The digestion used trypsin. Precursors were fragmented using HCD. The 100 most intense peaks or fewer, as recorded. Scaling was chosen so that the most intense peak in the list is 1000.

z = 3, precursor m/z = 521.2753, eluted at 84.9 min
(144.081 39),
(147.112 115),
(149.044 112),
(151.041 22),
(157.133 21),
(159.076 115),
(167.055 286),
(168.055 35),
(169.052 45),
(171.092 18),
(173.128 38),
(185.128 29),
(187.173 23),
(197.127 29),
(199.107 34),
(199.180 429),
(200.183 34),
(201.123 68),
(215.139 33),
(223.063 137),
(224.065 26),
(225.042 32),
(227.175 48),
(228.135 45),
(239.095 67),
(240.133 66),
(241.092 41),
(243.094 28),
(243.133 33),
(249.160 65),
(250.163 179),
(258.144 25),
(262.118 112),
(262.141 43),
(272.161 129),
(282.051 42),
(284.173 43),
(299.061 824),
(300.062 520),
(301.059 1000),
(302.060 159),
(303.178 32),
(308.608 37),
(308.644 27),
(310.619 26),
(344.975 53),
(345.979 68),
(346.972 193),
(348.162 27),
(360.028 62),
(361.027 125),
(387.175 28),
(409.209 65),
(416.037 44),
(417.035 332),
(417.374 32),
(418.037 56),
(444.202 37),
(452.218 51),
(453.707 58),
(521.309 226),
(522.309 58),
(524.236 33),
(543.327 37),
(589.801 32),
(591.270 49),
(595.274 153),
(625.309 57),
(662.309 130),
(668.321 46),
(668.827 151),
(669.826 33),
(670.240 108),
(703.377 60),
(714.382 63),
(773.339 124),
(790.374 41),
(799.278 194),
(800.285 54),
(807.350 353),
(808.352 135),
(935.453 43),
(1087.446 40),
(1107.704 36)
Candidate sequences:
1. LISALEKPDADFDK 0.99
Molecular formula: C70H112N16O24
Calculated monoisotopic mass: 1560.8035 Da
Explained intensity: 17%
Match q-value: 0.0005
Species: Bdellovibrio bacteriovorus
Observed mass: 1560.804 Da
Residues the ladder does not order: S3-E6, P8-D9
Interpreted peaks: 147.11: y1, 199.18: a2, 200.18: a2 isotope, 227.18: b2, 262.14: y2, 409.21: y3, 524.24: y4, 595.27: y5, 668.32: y12^2+, 807.35: y7, 808.35: y7 isotope, 935.45: y8